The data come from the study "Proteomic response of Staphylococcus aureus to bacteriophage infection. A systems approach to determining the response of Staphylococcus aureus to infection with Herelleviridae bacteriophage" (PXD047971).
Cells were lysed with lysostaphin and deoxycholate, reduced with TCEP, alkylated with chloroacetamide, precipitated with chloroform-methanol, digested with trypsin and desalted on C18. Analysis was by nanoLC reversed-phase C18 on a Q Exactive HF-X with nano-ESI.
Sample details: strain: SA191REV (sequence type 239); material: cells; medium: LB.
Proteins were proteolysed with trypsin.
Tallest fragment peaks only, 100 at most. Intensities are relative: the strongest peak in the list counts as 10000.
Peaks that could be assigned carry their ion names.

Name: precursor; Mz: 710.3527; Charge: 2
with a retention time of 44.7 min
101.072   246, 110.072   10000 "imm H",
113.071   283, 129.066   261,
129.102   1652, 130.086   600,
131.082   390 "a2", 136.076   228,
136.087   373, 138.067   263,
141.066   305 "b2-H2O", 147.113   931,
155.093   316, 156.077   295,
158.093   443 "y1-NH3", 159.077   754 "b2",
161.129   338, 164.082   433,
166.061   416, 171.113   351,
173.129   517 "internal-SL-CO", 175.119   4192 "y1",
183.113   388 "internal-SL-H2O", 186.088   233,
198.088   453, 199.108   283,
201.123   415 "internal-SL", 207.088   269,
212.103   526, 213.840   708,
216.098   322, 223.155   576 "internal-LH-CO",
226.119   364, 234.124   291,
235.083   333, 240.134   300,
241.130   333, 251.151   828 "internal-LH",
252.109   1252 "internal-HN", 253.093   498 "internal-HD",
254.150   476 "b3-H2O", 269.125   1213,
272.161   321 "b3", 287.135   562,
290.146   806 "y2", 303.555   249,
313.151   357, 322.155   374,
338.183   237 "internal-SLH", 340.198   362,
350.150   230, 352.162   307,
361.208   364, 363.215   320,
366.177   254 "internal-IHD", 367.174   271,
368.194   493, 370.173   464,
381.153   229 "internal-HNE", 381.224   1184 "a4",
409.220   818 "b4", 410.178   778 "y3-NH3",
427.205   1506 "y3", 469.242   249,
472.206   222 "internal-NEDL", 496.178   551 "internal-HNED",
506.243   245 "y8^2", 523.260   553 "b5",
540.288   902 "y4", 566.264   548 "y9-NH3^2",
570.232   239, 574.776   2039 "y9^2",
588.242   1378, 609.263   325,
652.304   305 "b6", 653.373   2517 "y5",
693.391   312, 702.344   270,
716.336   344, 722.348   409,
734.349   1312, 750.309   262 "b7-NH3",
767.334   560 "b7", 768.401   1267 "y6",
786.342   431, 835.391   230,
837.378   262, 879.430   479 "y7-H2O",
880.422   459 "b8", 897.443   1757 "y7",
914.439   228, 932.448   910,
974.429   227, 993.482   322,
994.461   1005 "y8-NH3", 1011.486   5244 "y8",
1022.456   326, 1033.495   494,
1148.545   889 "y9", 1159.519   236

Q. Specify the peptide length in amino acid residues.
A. 12 residues long.

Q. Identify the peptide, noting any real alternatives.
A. ASLHNEDLIHDR (99%)

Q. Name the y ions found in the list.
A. y1, y2, y3, y4, y5, y6, y7, y8 and y9.

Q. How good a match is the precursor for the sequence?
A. m/z (calc) = 710.3524; error = +0.4 ppm.

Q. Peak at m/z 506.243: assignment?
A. At m/z 506.243: y8^2, corresponding to the last 8 residues (NEDLIHDR), charge 2+.